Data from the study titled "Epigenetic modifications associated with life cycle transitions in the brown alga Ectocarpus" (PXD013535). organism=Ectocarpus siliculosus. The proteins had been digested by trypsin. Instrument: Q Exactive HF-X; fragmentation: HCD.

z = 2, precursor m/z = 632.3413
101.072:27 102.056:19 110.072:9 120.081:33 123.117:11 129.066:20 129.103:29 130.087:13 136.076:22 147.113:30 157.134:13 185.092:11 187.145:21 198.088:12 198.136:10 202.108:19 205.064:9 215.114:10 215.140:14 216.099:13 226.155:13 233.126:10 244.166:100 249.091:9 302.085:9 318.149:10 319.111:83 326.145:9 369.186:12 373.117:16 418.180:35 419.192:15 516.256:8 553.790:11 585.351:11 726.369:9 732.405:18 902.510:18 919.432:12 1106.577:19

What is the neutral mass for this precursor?
It is 1262.668 Da, since (m/z − 1.00728) × 2 gives that value.

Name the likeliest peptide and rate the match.
ITM(ox)GLFGNAVPK
P(correct): 99%
Also possible: nothing close

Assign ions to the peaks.
  120.081 imm F
  129.103 y1-H2O
  130.087 y1-NH3
  147.113 y1
  187.145 a2
  215.140 b2
  226.155 y2-H2O
  244.166 y2
  318.149 int. M(ox)GL
  732.405 y7
  902.510 y9